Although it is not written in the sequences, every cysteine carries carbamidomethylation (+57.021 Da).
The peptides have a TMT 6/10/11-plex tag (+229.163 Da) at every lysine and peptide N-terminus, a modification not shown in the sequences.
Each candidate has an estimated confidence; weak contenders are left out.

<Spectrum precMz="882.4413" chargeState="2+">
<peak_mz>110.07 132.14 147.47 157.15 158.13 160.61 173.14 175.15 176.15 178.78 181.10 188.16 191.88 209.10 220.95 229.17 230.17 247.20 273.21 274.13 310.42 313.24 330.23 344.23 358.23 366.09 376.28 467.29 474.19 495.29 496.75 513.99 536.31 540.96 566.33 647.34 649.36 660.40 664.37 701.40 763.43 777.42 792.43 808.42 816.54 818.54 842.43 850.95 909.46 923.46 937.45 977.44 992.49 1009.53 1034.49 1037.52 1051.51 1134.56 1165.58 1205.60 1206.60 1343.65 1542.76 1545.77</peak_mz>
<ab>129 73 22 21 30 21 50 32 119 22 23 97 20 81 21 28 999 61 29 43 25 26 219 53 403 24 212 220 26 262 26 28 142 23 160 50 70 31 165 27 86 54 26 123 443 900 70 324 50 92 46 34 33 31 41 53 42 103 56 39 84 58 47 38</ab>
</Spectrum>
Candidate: QHAM[Oxidation]QCVQCK
Estimated confidence: confident
Molecular formula: C66[13C]8H124N20[15N]2O21S3; Intensity explained: 49%; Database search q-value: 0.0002; Protein: Four and a half LIM domains protein 2 (FHL2, Q14192); Residues: 157-166; Measured neutral mass: 1762.868 Da; Residues the ladder does not order: none
Peaks accounted for:
* 230.17 = tag ion
* 330.23 = a1
* 358.23 = b1
* 376.28 = y1
* 467.29 = a2
* 495.29 = b2
* 536.31 = y2
* 566.33 = b3
* 647.34 = y3-NH3
* 649.36 = b4-CH4SO
* 664.37 = y3
* 763.43 = y4
* 777.42 = b5-CH4SO
* 923.46 = y5
* 937.45 = b6-CH4SO
* 1034.49 = y6-NH3
* 1051.51 = y6
* 1134.56 = y7-CH4SO
* 1205.60 = y8-CH4SO

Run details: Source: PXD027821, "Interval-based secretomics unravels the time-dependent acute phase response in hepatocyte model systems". Sample: Homo sapiens. Conditions of this sample: material: secretome (cell culture supernatant). Digested with trypsin. Mass spectrometer used: Q Exactive.